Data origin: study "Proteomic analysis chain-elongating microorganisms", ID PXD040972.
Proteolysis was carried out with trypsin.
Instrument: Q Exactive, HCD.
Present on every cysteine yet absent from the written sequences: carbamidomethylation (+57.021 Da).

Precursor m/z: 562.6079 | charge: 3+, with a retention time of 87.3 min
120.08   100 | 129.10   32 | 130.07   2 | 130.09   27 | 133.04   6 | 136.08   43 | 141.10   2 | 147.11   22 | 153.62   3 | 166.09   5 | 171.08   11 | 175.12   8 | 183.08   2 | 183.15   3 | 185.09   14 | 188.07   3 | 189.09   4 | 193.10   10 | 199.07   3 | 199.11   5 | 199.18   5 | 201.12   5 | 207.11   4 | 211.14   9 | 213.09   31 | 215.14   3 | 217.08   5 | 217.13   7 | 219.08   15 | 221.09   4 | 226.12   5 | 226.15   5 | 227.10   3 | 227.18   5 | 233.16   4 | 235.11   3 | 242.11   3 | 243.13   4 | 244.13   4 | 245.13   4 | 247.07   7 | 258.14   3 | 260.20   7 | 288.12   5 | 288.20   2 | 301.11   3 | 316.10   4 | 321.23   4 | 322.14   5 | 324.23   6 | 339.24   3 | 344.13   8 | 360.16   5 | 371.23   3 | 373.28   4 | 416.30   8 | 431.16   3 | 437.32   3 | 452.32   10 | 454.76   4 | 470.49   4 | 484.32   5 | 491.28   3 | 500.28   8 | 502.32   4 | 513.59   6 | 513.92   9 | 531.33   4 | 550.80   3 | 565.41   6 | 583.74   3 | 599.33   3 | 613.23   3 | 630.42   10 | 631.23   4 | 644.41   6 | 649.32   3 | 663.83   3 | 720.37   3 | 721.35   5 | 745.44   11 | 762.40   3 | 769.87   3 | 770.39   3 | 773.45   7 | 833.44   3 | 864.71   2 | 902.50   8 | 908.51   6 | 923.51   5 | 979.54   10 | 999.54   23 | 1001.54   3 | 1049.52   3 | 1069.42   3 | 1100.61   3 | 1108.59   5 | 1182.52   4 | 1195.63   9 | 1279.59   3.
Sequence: FPDMSEAYDKELIK (confidence 99%)
Mass error: +0.0 ppm; Matched intensity: 47%; Bonds covered: 13 of 13; Stretches of unproven order: none
Labelled peaks:
imm F: 120.08
y1-18: 129.10
y1-17: 130.09
imm Y: 136.08
y1: 147.11
a2: 217.13
b2: 245.13
y2: 260.20
int SEA: 288.12
int PDM: 344.13
b3: 360.16
int KEL: 371.23
y3: 373.28
int PDMS: 431.16
y7^2: 454.76
y4-18: 484.32
y4: 502.32
y5: 630.42
int PDMSEA: 631.23
y11^2: 663.83
y12^2: 721.35
y6: 745.44
y13^2: 769.87
y7: 908.51
y8: 979.54
y9: 1108.59
y10: 1195.63